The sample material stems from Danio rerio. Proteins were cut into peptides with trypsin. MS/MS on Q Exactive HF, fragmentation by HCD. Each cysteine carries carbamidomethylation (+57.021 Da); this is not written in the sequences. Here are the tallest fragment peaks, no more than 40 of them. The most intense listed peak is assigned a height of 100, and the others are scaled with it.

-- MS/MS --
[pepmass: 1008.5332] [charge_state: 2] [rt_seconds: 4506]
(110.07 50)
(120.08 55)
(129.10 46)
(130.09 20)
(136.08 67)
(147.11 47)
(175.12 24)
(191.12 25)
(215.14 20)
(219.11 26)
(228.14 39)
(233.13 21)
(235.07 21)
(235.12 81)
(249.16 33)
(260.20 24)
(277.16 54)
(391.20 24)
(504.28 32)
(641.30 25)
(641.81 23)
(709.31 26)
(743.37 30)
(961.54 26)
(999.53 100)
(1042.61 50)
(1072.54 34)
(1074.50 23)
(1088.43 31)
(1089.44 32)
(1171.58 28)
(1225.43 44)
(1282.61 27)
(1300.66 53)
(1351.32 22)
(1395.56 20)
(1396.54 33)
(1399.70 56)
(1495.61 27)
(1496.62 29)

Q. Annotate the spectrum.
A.
- precursor-H2O^2, 999.53
- immonium Y, 136.08
- y12, 1399.70
- immonium F, 120.08
- b2, 277.16
- y11, 1300.66
- y1, 147.11
- y1-H2O, 129.10
- internal VQ, 228.14
- y9, 1072.54
- a2, 249.16
- b4, 504.28
- y6, 743.37
- internal AF, 219.11
- internal AF-CO, 191.12
- internal YVQ, 391.20
- y1-NH3, 130.09
- internal LT, 215.14

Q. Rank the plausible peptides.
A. IYVQLVEVDLTYAFNTK, 0.90

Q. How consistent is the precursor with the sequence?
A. The computed m/z is 1008.5380; the error is therefore -4.8 ppm.

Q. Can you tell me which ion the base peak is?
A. m/z 999.53, ion precursor-H2O^2, the whole peptide after loss of water.

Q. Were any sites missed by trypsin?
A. Zero missed sites.